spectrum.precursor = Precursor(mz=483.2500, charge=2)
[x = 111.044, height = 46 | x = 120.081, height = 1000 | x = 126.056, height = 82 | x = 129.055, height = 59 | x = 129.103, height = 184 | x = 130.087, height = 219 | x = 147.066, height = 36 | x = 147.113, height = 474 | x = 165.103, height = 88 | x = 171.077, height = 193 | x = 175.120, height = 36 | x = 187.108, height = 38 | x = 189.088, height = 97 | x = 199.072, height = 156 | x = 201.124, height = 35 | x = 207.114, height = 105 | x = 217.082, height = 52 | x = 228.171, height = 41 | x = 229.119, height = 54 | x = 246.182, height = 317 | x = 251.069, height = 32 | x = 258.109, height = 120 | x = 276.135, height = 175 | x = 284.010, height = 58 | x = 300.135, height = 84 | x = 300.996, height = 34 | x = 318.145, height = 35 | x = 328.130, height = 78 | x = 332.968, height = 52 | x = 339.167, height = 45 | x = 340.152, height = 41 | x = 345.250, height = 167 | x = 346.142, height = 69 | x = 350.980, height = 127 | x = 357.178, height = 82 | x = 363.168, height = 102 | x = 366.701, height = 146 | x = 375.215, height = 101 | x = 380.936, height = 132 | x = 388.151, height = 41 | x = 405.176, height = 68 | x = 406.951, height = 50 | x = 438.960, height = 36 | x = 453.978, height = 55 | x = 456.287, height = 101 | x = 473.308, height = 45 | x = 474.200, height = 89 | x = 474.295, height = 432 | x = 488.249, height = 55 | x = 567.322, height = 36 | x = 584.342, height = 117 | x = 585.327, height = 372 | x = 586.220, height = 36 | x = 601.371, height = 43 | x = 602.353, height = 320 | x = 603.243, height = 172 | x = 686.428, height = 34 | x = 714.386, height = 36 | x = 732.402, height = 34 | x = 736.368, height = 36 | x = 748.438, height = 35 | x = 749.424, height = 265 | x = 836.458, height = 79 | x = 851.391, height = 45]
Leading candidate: ESFQQ[Deamidated]VVK, probability 90%
Chemical formula: C43H68N10O15; Error: -1.2 ppm; Matched intensity: 72%; Backbone bonds with an ion: 7 of 7; Source protein: Aryl hydrocarbon receptor nuclear translocator 2 (ARNT2, Q9HBZ2); Location: 384-391; Protein's organism: Homo sapiens
Fragment assignments:
120.08 → immonium F
147.11 → y1
474.30 → y4
585.33 → y5-NH3
602.35 → y5
246.18 → y2
749.42 → y6
130.09 → y1-NH3
129.10 → y1-H2O
276.14 → int. FQ
603.24 → b5-H2O
345.25 → y3
199.07 → b2-H2O
366.70 → y6-NH3(2+)
258.11 → int. QQ[Deamidated]
363.17 → int. SFQ
456.29 → y4-H2O
375.22 → y6(2+)
189.09 → a2
474.20 → b4-H2O
357.18 → int. QQ[Deamidated]V
836.46 → y7
346.14 → b3-H2O
405.18 → int. FQQ[Deamidated]
229.12 → int. Q[Deamidated]V
217.08 → b2
228.17 → y2-H2O
201.12 → int. Q[Deamidated]V-CO
732.40 → y6-NH3

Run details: In terms of species, the sample is from Homo sapiens. The protease used was trypsin. MS/MS fragmentation: HCD.